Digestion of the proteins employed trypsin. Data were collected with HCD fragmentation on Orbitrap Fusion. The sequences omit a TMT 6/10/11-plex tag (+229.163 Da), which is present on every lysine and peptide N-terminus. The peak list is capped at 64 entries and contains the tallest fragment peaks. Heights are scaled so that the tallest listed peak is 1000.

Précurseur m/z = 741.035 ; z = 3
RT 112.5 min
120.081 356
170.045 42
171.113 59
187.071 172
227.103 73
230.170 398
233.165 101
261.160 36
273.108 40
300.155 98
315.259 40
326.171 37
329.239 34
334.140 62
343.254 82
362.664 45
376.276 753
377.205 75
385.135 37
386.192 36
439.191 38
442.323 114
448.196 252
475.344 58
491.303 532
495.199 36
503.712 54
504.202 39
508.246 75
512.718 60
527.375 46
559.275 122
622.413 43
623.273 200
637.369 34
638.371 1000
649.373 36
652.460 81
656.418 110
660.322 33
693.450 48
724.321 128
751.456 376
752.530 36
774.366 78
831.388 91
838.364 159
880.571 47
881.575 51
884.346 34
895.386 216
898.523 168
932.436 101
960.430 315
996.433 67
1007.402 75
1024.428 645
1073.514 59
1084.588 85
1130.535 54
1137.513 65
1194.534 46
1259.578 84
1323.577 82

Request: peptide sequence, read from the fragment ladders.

The precursor m/z of 741.035 at charge 3+ translates to a neutral mass of 2220.083 Da.

y ions read from the C-terminal end; the starting point is water plus a proton (19.018):
y1 376.276: +357.258 = K(+229.16)
y2 491.303: +115.027 = D
y3 638.371: +147.068 = F
y4 751.456: +113.085 = L/I
y5 898.523: +147.067 = F
y 1084.588: +186.065 = a gap consistent with W, or A + D, or E + G
What remains between the final y ion and the whole peptide (MH+)? 1136.50 = an unresolved gap

From a start of one proton (1.007), the b ions read from the N-terminal end:
b1 377.205: +376.198 = M(+15.99) with the terminal +229.16
b2 508.246: +131.041 = M
b3 623.273: +115.027 = D
b4 724.321: +101.048 = T
b5 838.364: +114.043 = N
b6 895.386: +57.022 = G
b7 1024.428: +129.042 = E
b8 1137.513: +113.085 = L/I
b9 1194.534: +57.021 = G
b10 1323.577: +129.043 = E

The matching sequence is M(ox)MDTNGELGEFLFDK, which has a calculated mass of 2220.085 Da. The masses do not tell L from I, so that choice is not read from the ladders.

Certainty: highly likely
Marked peaks:
y1 376.276
y2 491.303
y3 638.371
y4 751.456
y5 898.523
y7 1084.588
b1 377.205
b2 508.246
b3 623.273
b4 724.321
b5 838.364
b6 895.386
b7 1024.428
b8 1137.513
b9 1194.534
b10 1323.577
b3-CH4SO 559.275
b4-CH4SO 660.322
b5-CH4SO 774.366
b6-CH4SO 831.388
b7-CH4SO 960.430
b7-NH3 1007.402
b8-CH4SO 1073.514
b9-CH4SO 1130.535
b10-CH4SO 1259.578
a7 996.433
internal LG 171.113
internal GE 187.071
internal FL-CO 233.165
internal FL 261.160
internal GEL 300.155
internal GEF 334.140
immonium F 120.081
cleaved tag 230.170